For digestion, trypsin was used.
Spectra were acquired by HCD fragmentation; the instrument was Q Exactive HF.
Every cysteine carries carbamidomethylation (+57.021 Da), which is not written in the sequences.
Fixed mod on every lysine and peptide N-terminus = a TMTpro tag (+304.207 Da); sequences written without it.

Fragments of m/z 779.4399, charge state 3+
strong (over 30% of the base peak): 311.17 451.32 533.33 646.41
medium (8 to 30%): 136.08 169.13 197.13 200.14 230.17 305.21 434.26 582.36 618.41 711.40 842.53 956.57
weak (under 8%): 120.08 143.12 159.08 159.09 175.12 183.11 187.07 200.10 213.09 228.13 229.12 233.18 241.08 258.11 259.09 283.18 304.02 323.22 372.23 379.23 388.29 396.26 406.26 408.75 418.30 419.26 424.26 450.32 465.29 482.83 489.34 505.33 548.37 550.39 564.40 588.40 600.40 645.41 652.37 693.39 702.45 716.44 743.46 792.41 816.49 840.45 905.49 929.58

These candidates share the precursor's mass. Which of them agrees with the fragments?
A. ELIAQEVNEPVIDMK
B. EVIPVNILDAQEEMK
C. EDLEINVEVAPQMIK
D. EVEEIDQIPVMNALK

B fits best. Matched ions (b and y): 3 for A, 10 for B, 3 for C and 4 for D.

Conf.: 0.99
Annotation:
159.08 → internal DA-CO
169.13 → internal PV-CO
187.07 → internal DA
197.13 → internal PV
200.10 → internal AQ
200.14 → internal NI-CO
228.13 → internal NI
229.12 → internal LD
241.08 → internal EE-H2O
258.11 → internal QE
259.09 → internal EE
305.21 → whole tag
311.17 → internal PVN
406.26 → a1
424.26 → internal IPVN
434.26 → b1
451.32 → y1
505.33 → a2
533.33 → b2
582.36 → y2
618.41 → a3
646.41 → b3
652.37 → internal PVNILD
693.39 → y3-H2O
711.40 → y3
743.46 → b4
840.45 → y4
842.53 → b5
956.57 → b6